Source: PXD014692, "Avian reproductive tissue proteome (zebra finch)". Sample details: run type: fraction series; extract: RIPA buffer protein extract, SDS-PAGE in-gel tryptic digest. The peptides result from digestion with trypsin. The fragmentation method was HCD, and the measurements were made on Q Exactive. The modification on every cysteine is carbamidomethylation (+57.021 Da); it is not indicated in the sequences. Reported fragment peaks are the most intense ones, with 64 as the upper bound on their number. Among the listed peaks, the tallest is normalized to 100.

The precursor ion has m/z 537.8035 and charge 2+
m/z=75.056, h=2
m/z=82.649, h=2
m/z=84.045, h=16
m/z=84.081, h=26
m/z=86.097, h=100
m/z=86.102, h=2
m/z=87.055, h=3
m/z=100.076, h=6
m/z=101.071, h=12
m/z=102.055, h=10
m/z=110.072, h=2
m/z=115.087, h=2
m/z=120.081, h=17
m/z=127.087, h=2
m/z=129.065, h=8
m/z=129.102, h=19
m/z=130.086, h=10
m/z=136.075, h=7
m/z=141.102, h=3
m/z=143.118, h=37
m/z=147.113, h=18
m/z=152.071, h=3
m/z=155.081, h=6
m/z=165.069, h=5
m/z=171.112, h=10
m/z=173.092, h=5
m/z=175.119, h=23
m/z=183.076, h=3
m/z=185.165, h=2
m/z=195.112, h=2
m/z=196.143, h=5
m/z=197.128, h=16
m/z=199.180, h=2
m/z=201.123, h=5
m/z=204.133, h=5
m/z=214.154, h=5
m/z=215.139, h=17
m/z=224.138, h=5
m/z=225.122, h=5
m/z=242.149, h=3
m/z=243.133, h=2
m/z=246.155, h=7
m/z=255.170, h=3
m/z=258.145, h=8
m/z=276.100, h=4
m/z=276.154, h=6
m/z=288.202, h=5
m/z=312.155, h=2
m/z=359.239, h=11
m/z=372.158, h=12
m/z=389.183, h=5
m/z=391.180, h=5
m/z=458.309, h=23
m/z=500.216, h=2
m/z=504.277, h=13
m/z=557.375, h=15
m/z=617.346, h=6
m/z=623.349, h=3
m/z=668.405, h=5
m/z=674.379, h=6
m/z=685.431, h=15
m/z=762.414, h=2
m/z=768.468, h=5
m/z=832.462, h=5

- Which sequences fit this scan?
  ELM(ox)QVVLAR
Assignment confidence: high

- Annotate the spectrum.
  84.045 -> E-H2O immonium | 86.097 -> L/I immonium | 101.071 -> Q immonium | 102.055 -> a1 | 175.119 -> y1 | 215.139 -> a2 | 225.122 -> b2-H2O | 243.133 -> b2 | 246.155 -> y2 | 276.100 -> internal-M(ox)Q | 359.239 -> y3 | 372.158 -> b3-H2O | 389.183 -> internal-LM(ox)Q | 458.309 -> y4 | 500.216 -> b4-H2O | 557.375 -> y5 | 668.405 -> y6-NH3 | 685.431 -> y6 | 768.468 -> y7-CH4SO | 832.462 -> y7

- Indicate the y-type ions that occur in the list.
  y1, y2, y3, y4, y5, y6 and y7.

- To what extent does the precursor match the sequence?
  The calculated m/z comes out at 537.8024, for an error of +2.0 ppm.

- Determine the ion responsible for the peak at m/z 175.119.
  It is y1 at m/z 175.119: the last residue (R), charge 1+.